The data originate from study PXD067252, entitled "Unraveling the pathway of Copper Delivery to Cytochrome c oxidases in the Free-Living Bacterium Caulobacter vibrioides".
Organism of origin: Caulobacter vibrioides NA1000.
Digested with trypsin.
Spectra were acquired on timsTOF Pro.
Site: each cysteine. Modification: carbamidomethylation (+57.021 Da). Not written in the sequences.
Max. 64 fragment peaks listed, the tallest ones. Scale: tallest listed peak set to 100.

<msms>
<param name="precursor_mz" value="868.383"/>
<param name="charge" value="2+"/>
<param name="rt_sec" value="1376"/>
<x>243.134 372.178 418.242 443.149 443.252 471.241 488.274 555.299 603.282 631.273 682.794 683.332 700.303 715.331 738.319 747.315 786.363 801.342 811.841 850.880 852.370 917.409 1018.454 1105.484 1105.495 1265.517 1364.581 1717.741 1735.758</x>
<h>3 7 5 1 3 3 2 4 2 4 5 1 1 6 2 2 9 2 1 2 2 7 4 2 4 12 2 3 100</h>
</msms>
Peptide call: LEEVCSTMACHGSVR
Match confidence: near certain
Intensity explained: 93%
Bond coverage: 11 of 14
Source protein: DNA mismatch repair protein MutL (mutL, B8H173)
Species: Caulobacter vibrioides
Neutral mass: 1734.751 Da
Residues the ladder does not order: G12-R15
Identified fragments:
ion	m/z
b2+	243.134
b3+	372.178
y4+	418.242
a4+	443.252
b4+	471.241
y5+	555.299
a5+	603.282
b5+	631.273
y12++	682.794
b6-H2O+	700.303
y6+	715.331
y13-H2O++	738.319
y13++	747.315
y7+	786.363
b7-H2O+	801.342
y14++	811.841
y8+	917.409
y9+	1018.454
y10+	1105.484
y11+	1265.517
y12+	1364.581
precursor+	1735.758